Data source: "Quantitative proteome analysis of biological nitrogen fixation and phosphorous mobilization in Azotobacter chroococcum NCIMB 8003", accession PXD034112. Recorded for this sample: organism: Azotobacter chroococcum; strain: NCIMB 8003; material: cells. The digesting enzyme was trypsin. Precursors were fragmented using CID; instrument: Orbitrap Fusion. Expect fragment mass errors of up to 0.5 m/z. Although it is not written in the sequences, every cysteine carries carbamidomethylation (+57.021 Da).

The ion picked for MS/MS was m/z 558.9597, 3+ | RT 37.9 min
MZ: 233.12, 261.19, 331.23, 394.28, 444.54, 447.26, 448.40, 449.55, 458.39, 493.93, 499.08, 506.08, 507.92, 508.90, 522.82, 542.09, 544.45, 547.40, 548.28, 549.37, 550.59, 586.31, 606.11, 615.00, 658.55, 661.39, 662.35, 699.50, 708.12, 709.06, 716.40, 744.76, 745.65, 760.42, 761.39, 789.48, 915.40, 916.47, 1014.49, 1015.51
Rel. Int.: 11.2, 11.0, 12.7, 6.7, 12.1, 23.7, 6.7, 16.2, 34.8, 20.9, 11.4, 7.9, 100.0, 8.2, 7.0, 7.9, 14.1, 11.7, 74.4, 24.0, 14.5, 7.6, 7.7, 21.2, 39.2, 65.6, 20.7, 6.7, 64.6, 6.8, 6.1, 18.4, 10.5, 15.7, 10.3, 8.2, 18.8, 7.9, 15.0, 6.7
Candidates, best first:
  SSQHIYAQVITADGGK | 0.90
Modified residues: none; Formula: C72H115N21O25; Monoisotopic mass: 1673.8373 Da; Precursor mass error: +11.9 ppm; Bond coverage: 7 of 15; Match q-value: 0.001; Order taken from the database: S1-Y6, A12-D13, G14-K16
Peak identities: 261.19: y3, 447.26: y5, 548.28: y6, 661.39: y7, 331.23: y7(2+), 760.42: y8, 716.40: b6, 394.28: b7(2+), 915.40: b8, 458.39: b8(2+), 1014.49: b9, 507.92: b9(2+), 615.00: b11(2+), 708.12: b13(2+), 448.40: y5 13C, 549.37: y6 13C, 662.35: y7 13C, 916.47: b8 13C, 1015.51: b9 13C